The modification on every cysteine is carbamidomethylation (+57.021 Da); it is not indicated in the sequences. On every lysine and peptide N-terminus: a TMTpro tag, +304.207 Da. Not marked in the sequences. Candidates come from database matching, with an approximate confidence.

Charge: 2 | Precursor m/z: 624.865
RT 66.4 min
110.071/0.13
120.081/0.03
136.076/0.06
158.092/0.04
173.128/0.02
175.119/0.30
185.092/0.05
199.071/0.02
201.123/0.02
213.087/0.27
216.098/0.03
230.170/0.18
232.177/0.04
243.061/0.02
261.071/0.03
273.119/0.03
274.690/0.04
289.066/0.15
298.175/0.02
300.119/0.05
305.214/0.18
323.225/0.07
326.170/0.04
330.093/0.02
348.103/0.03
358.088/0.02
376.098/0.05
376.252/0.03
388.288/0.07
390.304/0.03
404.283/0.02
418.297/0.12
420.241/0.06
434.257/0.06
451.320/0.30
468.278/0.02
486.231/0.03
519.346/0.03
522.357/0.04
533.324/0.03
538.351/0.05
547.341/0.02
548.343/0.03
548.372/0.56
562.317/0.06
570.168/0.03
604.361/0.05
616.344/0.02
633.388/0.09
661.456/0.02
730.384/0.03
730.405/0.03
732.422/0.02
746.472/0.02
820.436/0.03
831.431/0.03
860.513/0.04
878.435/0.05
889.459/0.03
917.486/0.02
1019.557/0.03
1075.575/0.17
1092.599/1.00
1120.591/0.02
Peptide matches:
1. LTNLNVDR, very strong, 99%
Modifications: only the fixed ones
Formula: C47[13C]7H94N14[15N]2O17
Explained intensity: 19%
Backbone bonds with an ion: 6 of 7
From protein: Protein scribble homolog (Scrib, Q80U72)
Measured neutral mass: 1247.715 Da
Stretches of unproven order: V6-D7
Explained peaks: y1-NH3 (158.092), y1 (175.119), y2-NH3 (273.119), tag ion (305.214), a1 (390.304), b1 (418.297), y4-NH3 (486.231), b2 (519.346), y5 (616.344), b3 (633.388), y6 (730.384), b4 (746.472), y7 (831.431), b5 (860.513)

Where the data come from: The sample was obtained from Mus musculus. Recorded for this sample: material: chondrocytes; extract: total protein (unenriched); fraction: 06. The enzyme used for digestion was trypsin. Acquisition was done on Orbitrap Fusion Lumos.